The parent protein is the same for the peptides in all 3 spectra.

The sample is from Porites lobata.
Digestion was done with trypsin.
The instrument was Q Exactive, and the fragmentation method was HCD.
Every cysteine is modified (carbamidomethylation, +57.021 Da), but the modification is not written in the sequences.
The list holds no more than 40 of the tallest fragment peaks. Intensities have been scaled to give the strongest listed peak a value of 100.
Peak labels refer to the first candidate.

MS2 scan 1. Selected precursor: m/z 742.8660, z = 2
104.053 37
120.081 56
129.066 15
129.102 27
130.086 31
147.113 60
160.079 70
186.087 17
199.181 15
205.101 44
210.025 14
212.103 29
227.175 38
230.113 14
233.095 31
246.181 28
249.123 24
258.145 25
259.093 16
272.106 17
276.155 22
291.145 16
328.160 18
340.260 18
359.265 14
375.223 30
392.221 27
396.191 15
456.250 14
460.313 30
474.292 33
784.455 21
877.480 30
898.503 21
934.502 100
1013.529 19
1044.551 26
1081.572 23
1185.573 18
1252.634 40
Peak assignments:
ion	m/z
y1	147.113
y2	246.181
y3	359.265
y4	460.313
y8	877.480
y9	934.502
y10	1081.572
y13	1252.634
b2	233.095
y1-H2O	129.102
y1-NH3	130.086
b3-H2O	272.106
a2	205.101
imm(M)	104.053
imm(F)	120.081
Proposed sequence: MTGGGFGGCTVTLVK - 99%

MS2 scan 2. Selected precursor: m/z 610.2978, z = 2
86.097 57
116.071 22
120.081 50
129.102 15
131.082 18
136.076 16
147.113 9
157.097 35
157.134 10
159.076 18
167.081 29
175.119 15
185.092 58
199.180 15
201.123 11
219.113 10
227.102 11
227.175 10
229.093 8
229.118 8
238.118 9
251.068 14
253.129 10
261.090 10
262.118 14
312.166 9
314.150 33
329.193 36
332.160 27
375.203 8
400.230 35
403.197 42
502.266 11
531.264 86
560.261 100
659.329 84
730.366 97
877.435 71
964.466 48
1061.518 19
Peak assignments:
ion	m/z
y1	175.119
y3	329.193
y4	400.230
y5	560.261
y6	659.329
y7	730.366
y8	877.435
y9	964.466
y10	1061.518
y10++	531.264
b2	159.076
y3-NH3	312.166
b3-H2O	238.118
a2	131.082
internal-SP-CO	157.097
internal-SP-H2O	167.081
internal-SP	185.092
internal-FA	219.113
internal-PSF-H2O	314.150
internal-PSF	332.160
internal-PSFA	403.197
internal-PSFAV	502.266
imm(F)	120.081
Proposed sequence: ASPSFAVCAPGR - 99%

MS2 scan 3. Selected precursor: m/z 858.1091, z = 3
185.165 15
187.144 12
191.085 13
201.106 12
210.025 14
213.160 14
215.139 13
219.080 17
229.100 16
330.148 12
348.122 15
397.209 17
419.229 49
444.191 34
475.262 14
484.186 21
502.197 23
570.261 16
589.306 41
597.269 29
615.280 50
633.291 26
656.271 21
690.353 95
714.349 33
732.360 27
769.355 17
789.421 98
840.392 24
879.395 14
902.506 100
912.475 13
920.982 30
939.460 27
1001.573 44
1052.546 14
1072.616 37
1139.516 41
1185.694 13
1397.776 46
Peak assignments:
ion	m/z
y4	475.262
y5	589.306
y6	690.353
y7	789.421
y8	902.506
y9	1001.573
y10	1072.616
y11	1185.694
y13	1397.776
y17++	920.982
b2	219.080
b3	348.122
b6	633.291
b7	732.360
y17-NH3++	912.475
b5-H2O	502.197
b6-H2O	615.280
b7-H2O	714.349
a2	191.085
internal-LV-CO	185.165
internal-TL-CO	187.144
internal-PM-CO	201.106
internal-LV	213.160
internal-TL	215.139
internal-PM	229.100
internal-PMT	330.148
internal-PDLA	397.209
internal-PMTN	444.191
internal-PMTNPD	656.271
Proposed sequence: SMEATLVPMTNPDLAVLVTNSNVR - 99%

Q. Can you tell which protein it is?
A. Galactokinase (PLOB_00005514, A0ABN8QF69).

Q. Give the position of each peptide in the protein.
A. ASPSFAVCAPGR (23-34), SMEATLVPMTNPDLAVLVTNSNVR (202-225), MTGGGFGGCTVTLVK (340-354).

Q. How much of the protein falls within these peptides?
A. 51 out of 389 residues (13%).